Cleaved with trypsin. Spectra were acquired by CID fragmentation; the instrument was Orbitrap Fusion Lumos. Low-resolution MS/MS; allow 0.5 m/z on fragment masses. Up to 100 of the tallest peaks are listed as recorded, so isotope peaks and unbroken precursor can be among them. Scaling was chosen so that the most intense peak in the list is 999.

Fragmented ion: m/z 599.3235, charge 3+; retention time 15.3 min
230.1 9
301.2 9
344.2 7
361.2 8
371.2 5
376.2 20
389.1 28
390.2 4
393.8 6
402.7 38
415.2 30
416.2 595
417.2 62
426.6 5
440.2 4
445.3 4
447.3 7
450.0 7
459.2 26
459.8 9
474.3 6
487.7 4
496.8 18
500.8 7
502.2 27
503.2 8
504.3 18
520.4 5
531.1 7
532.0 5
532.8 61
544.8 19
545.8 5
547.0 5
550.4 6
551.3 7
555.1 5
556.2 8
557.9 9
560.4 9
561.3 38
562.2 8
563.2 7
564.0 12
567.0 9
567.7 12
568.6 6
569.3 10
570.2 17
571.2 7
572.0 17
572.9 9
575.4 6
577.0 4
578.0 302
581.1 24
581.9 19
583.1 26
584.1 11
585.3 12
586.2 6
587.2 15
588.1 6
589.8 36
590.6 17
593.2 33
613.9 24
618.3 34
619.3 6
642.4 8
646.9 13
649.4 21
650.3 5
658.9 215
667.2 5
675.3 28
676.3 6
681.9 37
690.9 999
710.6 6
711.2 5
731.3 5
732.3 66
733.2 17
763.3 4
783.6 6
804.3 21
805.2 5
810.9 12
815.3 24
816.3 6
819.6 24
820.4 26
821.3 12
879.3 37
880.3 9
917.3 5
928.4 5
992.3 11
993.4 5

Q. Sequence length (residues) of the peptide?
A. 15 amino acid residues.

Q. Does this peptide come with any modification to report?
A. Yes, the following: a TMT 6/10/11-plex tag on the N-terminus, oxidation on M8 and a TMT 6/10/11-plex tag on K15.

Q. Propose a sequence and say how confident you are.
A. {"[TMT6plex]-ADPGPHLM[Oxidation]GGGGGAK[TMT6plex]": "high, 99%"}

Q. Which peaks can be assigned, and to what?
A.
mz,ion
732.3,y7
879.3,y8
613.9,y11²⁺
690.9,y13²⁺
416.2,b2
804.3,b6
402.7,b6²⁺
459.2,b7²⁺
532.8,b8²⁺
589.8,b10²⁺
649.4,b5-H2O
417.2,b2+i
650.3,b5-H2O+i
733.2,y7+i
805.2,b6+i
880.3,y8+i

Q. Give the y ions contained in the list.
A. y7, y8, y11 and y13.

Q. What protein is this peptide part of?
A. Signal-induced proliferation-associated 1-like protein 3 (SIPA1L3, O60292), residues 244 to 258.

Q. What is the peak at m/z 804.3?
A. Ion: b6. m/z: 804.3. Corresponds to the first 6 residues (ADPGPH), charge 1+.